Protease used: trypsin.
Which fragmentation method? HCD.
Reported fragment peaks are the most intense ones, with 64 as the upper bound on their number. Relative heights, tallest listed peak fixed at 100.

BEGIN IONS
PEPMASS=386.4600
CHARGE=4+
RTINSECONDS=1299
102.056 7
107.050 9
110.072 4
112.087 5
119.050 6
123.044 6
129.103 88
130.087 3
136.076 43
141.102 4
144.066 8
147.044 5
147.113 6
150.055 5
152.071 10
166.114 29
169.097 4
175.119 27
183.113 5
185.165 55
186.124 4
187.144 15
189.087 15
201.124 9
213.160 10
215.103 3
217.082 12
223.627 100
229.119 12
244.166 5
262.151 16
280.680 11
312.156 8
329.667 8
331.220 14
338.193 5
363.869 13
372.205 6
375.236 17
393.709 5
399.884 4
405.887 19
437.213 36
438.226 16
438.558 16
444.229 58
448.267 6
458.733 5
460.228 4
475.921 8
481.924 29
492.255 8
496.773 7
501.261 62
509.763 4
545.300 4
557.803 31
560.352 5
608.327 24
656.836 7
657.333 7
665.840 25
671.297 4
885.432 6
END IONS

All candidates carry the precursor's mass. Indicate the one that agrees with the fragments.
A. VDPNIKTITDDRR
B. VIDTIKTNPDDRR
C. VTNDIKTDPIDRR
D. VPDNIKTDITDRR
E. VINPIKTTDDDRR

Answer: B

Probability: 99%
Fragment assignments: 112.087 (R-NH3 immonium), 166.114 (y2^2+), 175.119 (y1), 185.165 (a2), 189.087 (DT-CO internal), 201.124 (ID-CO internal), 213.160 (b2), 217.082 (DT internal), 223.627 (y3^2+), 229.119 (ID internal), 329.667 (y5^2+), 331.220 (y2), 372.205 (y9^3+), 405.887 (y10^3+), 437.213 (y7^2+), 444.229 (y11^3+), 481.924 (y12^3+), 492.255 (y8-H2O^2+), 501.261 (y8^2+), 557.803 (y9^2+), 608.327 (y10^2+), 656.836 (y11-H2O^2+), 657.333 (y11-NH3^2+), 665.840 (y11^2+)